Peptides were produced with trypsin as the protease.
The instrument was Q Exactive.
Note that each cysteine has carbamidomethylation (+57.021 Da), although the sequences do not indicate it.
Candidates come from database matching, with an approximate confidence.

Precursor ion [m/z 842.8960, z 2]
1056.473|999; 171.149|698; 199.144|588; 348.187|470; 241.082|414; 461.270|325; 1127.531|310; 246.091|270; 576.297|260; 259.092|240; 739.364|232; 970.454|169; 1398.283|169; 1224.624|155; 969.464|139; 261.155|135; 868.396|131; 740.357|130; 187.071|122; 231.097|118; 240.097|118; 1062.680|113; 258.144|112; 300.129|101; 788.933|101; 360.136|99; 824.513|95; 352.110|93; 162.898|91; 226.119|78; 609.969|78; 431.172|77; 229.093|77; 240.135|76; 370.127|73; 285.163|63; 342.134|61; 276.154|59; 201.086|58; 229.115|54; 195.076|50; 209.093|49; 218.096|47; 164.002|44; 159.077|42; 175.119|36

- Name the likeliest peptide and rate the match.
  #1 VVMNNASTEYDLSNK 99%

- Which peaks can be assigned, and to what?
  {"int(AS)": 159.077, "a2": 171.149, "b2": 199.144, "int(MN-CO)": 218.096, "int(NN)": 229.093, "int(TE)": 231.097, "int(MN)": 246.091, "y2": 261.155, "int(NNA)": 300.129, "y3": 348.187, "int(MNN)": 360.136, "int(MNNA)": 431.172, "y4": 461.270, "y5": 576.297, "y6": 739.364, "y7": 868.396, "y8": 969.464, "y9": 1056.473, "y10": 1127.531}

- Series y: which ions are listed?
  y2, y3, y4, y5, y6, y7, y8, y9 and y10.

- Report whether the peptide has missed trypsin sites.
  No, none.

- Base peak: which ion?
  Identity of m/z 1056.473: y9 - the last 9 residues (STEYDLSNK), charge 1+.